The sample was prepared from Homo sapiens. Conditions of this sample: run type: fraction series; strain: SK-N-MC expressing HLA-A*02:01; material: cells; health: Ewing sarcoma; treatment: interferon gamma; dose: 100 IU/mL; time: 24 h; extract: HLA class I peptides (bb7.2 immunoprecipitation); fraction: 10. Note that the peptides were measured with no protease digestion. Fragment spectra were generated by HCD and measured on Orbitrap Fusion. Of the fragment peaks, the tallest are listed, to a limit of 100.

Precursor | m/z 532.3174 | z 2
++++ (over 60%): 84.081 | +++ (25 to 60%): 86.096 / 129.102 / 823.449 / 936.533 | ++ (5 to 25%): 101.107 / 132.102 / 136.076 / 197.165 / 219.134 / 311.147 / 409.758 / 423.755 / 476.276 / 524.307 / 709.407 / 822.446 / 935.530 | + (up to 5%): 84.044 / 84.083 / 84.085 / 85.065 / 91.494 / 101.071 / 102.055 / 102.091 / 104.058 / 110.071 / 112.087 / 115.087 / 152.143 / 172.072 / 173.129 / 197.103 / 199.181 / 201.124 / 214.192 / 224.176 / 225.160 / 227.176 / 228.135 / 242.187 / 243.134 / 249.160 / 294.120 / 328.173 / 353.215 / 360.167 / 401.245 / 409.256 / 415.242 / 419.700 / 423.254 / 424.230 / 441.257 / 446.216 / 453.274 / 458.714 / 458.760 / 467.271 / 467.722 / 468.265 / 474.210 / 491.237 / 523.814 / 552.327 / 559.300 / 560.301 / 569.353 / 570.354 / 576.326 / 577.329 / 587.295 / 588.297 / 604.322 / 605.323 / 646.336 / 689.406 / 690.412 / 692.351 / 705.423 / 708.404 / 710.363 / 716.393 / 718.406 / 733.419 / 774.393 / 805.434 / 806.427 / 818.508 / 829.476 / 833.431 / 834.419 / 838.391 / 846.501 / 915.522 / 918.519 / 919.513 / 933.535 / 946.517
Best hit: KLNGRYISL (0.99)
Formula: C48H82N14O13; Calculated monoisotopic mass: 1062.6186 Da; Mass error: +1.6 ppm; Intensity explained: 36%; Bonds covered: 6 of 8; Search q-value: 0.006; Residues the ladder does not order: G4-R5, Y6-I7
Peak labels: Imm-K-17 (84.081) | Imm-L/I (86.096) | y7 (822.446) | y1 (132.102) | y2 (219.134) | y8 (935.530) | a1 (101.107) | Imm-Y (136.076) | y6 (708.404) | b2-18 (224.176) | Imm-R-17 (112.087) | b2 (242.187) | y2-18 (201.124) | b2-17 (225.160) | a2 (214.192) | b5 (569.353) | b7^2+ (423.254) | b5-17 (552.327) | y8^2+ (468.265)